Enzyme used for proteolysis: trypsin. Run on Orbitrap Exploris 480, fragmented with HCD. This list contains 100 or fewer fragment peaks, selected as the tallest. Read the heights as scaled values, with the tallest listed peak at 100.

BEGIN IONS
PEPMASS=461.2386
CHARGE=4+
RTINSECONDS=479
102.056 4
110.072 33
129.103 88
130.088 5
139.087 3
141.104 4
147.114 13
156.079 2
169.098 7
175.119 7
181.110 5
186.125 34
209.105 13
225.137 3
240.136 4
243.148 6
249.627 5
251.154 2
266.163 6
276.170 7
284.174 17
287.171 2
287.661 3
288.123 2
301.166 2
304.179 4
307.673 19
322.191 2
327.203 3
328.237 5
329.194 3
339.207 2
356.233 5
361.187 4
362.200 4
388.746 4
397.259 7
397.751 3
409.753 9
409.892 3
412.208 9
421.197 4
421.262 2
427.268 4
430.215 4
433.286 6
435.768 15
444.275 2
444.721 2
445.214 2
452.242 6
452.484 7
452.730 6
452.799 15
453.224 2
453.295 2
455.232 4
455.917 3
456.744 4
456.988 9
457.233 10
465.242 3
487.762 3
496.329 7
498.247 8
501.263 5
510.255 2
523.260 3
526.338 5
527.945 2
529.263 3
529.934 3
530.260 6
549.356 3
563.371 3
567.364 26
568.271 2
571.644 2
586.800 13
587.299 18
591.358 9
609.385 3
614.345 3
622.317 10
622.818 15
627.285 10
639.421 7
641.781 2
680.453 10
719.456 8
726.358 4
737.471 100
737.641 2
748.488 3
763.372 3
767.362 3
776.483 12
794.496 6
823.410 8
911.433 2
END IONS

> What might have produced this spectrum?
QKGPAHTDALPVEHEGR
Chance of being right: 99%

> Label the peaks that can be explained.
imm E	102.056
imm H	110.072
y1	175.119
b2-17	240.136
y4^2	249.627
b6-18^2	301.166
y3	361.187
y7^2	412.208
b9-18^2	444.721
b9-17^2	445.214
p-17^4	456.988
b5-17	465.242
y4	498.247
b10-18^2	501.263
y14^3	510.255
y15^3	529.263
y5	627.285
y6	726.358
y7	823.410
Looks chimeric with: GKGLAVLHK, charge 2, m/z 461.80; its peaks: y1 147.114, b2 186.125, b3 243.148, y2 284.174, b4 356.233, y3 397.259, b5 427.268, y4 496.329, b6 526.338, y5 567.364, b7 639.421, y6 680.453, y7 737.471, b8 776.483